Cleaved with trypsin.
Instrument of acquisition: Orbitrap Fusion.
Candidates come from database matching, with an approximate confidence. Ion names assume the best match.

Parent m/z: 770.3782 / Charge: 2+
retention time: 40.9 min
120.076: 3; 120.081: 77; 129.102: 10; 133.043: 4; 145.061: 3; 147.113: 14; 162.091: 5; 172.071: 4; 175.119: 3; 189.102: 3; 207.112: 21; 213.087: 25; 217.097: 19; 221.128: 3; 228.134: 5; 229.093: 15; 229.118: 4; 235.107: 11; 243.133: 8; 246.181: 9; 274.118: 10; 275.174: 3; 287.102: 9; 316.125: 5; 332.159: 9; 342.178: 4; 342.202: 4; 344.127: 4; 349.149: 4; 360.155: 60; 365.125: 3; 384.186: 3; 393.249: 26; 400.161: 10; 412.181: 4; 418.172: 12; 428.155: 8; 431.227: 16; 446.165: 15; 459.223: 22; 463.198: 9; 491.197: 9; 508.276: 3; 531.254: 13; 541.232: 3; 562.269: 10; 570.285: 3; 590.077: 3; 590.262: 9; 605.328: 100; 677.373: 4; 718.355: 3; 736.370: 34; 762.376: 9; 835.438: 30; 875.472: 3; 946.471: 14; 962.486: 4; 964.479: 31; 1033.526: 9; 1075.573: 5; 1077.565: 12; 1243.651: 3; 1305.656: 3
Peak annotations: y1 147.113 | y2 246.181 | y3 393.249 | y4 508.276 | y5 605.328 | y6 736.370 | y7 835.438 | y8 964.479 | y9 1077.565 | y12 1305.656 | b2 235.107 | b4 349.149 | b5 463.198 | y1-H2O 129.102 | y6-H2O 718.355 | y8-H2O 946.471 | b2-H2O 217.097 | b3-H2O 274.118 | b5-NH3 446.165 | a2 207.112 | internal SG 145.061 | internal GN 172.071 | internal PD 213.087 | internal NL 228.134 | internal GGN 229.093 | internal EV 229.118 | internal LE 243.133 | internal SGGN 316.125 | internal GGNL 342.178 | internal LEV 342.202 | internal MPD 344.127 | internal PDF 360.155 | internal PDFV 459.223 | internal MPDF 491.197 | immonium F 120.081
Ranked matches:
* FSGGNLEVMPDFVK (firm)
Modified residues: none; Theoretical neutral mass: 1538.7439 Da; Bond coverage: 11 of 13; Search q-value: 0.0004; Measured neutral mass: 1538.742 Da